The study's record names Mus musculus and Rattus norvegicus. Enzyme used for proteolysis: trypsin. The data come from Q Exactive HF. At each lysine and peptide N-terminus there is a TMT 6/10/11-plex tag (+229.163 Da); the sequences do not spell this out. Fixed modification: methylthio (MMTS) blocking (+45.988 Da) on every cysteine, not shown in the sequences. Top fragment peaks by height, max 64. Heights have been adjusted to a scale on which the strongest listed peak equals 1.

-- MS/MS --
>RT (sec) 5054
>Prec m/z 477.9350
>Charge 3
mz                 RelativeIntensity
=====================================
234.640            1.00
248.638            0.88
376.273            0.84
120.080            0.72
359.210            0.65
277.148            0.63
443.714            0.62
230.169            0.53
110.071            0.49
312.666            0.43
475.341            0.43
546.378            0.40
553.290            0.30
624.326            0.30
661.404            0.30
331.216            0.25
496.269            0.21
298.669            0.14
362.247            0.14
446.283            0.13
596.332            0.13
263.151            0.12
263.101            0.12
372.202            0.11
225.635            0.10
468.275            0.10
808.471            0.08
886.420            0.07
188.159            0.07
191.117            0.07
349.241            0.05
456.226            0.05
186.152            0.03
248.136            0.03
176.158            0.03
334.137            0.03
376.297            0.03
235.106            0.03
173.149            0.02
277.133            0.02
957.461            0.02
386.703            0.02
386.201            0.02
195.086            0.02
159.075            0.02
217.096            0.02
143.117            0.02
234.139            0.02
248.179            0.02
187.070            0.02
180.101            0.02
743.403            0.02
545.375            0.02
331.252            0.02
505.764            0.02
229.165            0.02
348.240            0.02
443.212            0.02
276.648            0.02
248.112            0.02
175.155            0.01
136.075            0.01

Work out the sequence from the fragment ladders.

Converting the precursor at m/z 477.9350 (3+) to neutral mass gives 1430.783 Da.

y series, C-terminal end first, starting from the mass of water plus a proton (19.018):
y1 376.273: +357.255 = K(+229.16)
y2 475.341: +99.068 = V
y3 546.378: +71.037 = A
y4 661.404: +115.026 = D
y5 808.471: +147.067 = F
Step from the final y ion to the whole peptide (MH+): 623.32 = residues left unassigned

In the b series, reading runs from the N-terminus and begins at a proton (1.007):
b1 359.210: +358.203 = E with the terminal +229.16
b2 496.269: +137.059 = H
b3 553.290: +57.021 = G
b4 624.326: +71.036 = A
b6 886.420: +262.094 = maybe C(+45.99) + L/I, or D + F, or M + M; order not shown
b7 957.461: +71.041 = A
From: last b ion; to: whole peptide (MH+ - H2O); difference: 456.32 = maybe K(+229.16) + V; order not shown

EHGAFDAVK matches; calculated mass 1430.792 Da.

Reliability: confident
Fragment annotation: {"imm(H)": 110.071, "imm(F)": 120.080, "internal-DA-CO": 159.075, "internal-DA": 187.070, "internal-HG": 195.086, "cleaved tag": 230.169, "internal-FD-CO": 235.106, "b2++": 248.638, "internal-FD": 263.101, "b3++": 277.148, "b4++": 312.666, "a1": 331.216, "internal-AFD": 334.137, "b1": 359.210, "y1": 376.273, "b5++": 386.201, "b6++": 443.714, "a2": 468.275, "y2": 475.341, "b2": 496.269, "y3": 546.378, "b3": 553.290, "a4": 596.332, "b4": 624.326, "y4": 661.404, "y5": 808.471, "b6": 886.420, "b7": 957.461}